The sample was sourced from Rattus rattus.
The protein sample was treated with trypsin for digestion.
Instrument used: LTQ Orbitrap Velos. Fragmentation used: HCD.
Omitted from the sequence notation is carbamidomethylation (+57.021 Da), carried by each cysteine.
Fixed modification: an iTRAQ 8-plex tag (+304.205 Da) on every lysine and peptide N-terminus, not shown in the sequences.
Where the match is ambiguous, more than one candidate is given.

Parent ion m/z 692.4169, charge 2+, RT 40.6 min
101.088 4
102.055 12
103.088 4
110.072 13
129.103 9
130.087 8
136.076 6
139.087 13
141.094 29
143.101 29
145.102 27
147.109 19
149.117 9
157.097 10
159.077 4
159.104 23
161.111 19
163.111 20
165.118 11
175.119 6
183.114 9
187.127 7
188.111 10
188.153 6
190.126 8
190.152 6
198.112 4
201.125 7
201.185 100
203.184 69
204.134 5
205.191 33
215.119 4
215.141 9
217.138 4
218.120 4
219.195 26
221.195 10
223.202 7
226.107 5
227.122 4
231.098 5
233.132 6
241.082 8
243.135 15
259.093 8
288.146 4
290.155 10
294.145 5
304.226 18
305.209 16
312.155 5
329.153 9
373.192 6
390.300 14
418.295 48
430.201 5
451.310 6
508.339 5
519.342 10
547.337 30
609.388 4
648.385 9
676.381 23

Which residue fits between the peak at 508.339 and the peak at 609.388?
A gap of 101.049 fits threonine (T), residue mass 101.048.

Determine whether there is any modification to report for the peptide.
No, none.

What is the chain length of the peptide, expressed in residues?
It has 7 residues.

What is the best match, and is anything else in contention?
LEEVTGK
Estimated probability: 98%

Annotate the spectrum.
b1 at 418.30 | b2 at 547.34 | b3 at 676.38 | whole tag at 305.21 | a1 at 390.30 | Imm-E at 102.06 | a2 at 519.34 | a3 at 648.39 | y2 at 508.34 | y3 at 609.39

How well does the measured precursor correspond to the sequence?
m/z calculated: 692.4188. Resulting error: -2.7 ppm.

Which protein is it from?
Pre-mRNA-processing factor 6 (Prpf6, A1A5S1, Rattus norvegicus), residues 318 to 324 (not unique: other genes encoding it, 1).

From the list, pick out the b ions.
b1, b2 and b3.

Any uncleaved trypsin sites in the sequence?
It has none.